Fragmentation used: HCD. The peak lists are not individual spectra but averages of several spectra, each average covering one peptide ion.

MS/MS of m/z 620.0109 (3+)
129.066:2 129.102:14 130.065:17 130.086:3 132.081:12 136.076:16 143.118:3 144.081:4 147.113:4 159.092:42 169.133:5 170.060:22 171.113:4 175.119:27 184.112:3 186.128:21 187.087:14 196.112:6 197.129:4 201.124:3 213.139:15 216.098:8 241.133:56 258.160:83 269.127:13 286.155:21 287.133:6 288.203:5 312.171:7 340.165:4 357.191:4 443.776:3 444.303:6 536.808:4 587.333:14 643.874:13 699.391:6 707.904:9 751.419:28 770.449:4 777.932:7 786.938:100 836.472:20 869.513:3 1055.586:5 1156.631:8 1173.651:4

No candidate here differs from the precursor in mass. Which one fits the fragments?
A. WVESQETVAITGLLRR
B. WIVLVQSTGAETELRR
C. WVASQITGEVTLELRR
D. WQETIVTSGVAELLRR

Option C.

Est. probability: 0.99
Fragment matches:
786.938  y14++
258.160  a2+
159.092  immonium W
751.419  y13++
175.119  y1+
286.155  b2+
836.472  y15++
587.333  y10++
643.874  y11++
269.127  ASQ-H2O internal
707.904  y12++
216.098  SQ internal
1156.631  y10-NH3+
777.932  y14-H2O++
444.303  y3+
287.133  ASQ internal
699.391  y12-NH3++
1055.586  y9-NH3+
770.449  y6-NH3+
536.808  y9++
1173.651  y10+
357.191  b3+
171.113  VA internal
443.776  y7++
143.118  VA-CO internal
201.124  VT internal
869.513  y7-NH3+